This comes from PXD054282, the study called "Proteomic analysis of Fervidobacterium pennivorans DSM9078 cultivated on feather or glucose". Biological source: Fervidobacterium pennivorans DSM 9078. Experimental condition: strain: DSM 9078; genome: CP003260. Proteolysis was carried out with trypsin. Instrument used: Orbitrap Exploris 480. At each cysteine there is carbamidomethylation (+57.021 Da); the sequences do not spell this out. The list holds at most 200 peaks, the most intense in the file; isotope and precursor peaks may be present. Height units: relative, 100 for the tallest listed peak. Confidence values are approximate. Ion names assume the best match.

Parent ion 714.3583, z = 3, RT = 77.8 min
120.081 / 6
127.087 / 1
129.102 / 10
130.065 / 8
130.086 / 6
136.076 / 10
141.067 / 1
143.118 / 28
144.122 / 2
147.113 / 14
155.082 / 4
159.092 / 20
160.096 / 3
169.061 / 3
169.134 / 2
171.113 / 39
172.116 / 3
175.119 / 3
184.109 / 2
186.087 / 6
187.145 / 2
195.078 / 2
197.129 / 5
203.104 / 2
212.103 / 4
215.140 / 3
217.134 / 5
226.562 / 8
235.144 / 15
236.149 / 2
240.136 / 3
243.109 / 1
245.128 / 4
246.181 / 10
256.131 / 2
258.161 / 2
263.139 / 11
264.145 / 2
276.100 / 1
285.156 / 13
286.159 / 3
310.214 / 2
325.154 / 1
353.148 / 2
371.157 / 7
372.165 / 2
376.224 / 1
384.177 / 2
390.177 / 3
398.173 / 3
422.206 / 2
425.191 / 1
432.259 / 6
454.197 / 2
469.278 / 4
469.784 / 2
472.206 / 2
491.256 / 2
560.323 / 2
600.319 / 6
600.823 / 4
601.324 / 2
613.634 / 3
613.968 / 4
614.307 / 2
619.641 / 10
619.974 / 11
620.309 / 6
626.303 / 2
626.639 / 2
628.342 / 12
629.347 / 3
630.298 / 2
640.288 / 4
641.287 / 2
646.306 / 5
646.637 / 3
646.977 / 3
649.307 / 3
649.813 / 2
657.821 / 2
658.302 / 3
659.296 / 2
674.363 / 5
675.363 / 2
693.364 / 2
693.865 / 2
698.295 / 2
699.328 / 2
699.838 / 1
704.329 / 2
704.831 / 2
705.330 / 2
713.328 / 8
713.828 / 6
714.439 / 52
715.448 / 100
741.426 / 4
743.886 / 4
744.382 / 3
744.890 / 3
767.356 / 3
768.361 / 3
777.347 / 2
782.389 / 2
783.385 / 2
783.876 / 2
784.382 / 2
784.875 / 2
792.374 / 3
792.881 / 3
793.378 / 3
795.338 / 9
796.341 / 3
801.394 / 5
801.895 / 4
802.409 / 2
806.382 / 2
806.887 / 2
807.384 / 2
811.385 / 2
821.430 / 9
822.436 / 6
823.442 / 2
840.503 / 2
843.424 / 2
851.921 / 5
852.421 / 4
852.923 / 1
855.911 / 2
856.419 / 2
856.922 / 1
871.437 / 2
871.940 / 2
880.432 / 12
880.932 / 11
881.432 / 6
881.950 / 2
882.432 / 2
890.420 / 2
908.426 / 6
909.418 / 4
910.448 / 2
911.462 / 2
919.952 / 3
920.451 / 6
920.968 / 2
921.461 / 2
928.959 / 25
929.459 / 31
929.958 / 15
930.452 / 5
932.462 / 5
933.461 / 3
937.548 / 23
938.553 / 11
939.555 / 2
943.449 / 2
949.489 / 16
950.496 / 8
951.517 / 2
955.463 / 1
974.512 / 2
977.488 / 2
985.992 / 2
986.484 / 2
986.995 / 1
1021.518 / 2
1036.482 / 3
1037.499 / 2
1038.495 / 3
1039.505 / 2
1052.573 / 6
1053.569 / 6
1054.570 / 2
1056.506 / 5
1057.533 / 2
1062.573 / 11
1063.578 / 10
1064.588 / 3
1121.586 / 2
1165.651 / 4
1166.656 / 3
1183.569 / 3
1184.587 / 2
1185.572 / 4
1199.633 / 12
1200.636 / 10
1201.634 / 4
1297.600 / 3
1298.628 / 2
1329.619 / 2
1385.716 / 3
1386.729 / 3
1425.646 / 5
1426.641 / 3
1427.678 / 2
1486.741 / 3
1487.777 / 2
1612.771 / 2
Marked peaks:
y1 +K: 147.113
y2 +V: 246.181
y3 +W: 432.259
y4 +Q: 560.323
y5 +N: 674.363
y6 +F: 821.430
y7 +Q: 949.489
y8 +I: 1062.573
y9 +H: 1199.633
y9 2+: 600.319
y10 +W: 1385.716
y10 2+: 693.364
y11 2+ +T: 743.886
y12 2+ +D: 801.394
y13 2+ +T: 851.921
y14 2+ +G: 880.432
y15 2+ +P: 928.959
y15 3+: 619.641
b2 +VA: 171.113
b3 +N: 285.156
y1-H2O: 129.102
y1-NH3: 130.086
y7-NH3: 932.462
y15-H2O 2+: 919.952
y15-NH3 2+: 920.451
b5-NH3: 422.206
a2: 143.118
internal PG-CO: 127.087
internal PG: 155.082
internal NP-CO: 184.109
internal AN: 186.087
internal NP: 212.103
internal NQ: 243.109
internal PGT: 256.131
internal PGTD: 371.157
internal QFN: 390.177
internal TWH: 425.191
internal PGTDT: 472.206
immonium F: 120.081
immonium W: 159.092
a2 isotope: 144.122
immonium W isotope: 160.096
b2 isotope: 172.116
b3 isotope: 286.159
y9 2+ isotope: 600.823
y9 2+ 2nd isotope: 601.324
y15 3+ isotope: 619.974
y15 3+ 2nd isotope: 620.309
y5 isotope: 675.363
y10 2+ isotope: 693.865
y11 2+ isotope: 744.382
y11 2+ 2nd isotope: 744.890
y12 2+ isotope: 801.895
y6 isotope: 822.436
y6 2nd isotope: 823.442
y13 2+ isotope: 852.421
y13 2+ 2nd isotope: 852.923
y14 2+ isotope: 880.932
y14 2+ 2nd isotope: 881.432
y15 2+ isotope: 929.459
y15 2+ 2nd isotope: 929.958
y15 2+ 3rd isotope: 930.452
y7-NH3 isotope: 933.461
y7 isotope: 950.496
y8 isotope: 1063.578
y8 2nd isotope: 1064.588
y9 isotope: 1200.636
y9 2nd isotope: 1201.634
y10 isotope: 1386.729
Ranked matches:
1) VANPGTDTWHIQFNQWVK, probability 99%
PTMs: none
Formula: C99H141N27O27
Calculated mass: 2140.0490 Da
Mass error: +1.9 ppm
Matched intensity: 47%
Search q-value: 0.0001
Protein match: Beta-glucanase/beta-glucan synthetase (Ferpe_0450, H9UAP7)
Position in protein: 99-116
Taxon: Fervidobacterium pennivorans
Precursor neutral mass: 2140.053 Da
Residues whose order the peaks leave open: V1-A2
Likely co-fragmented peptide: YVIDPVIPENLR [z=2] - y1 175.119, b2 263.139, b3 376.224, y5 628.342, y6 741.426, y8 937.548, y9 1052.573, y10 1165.651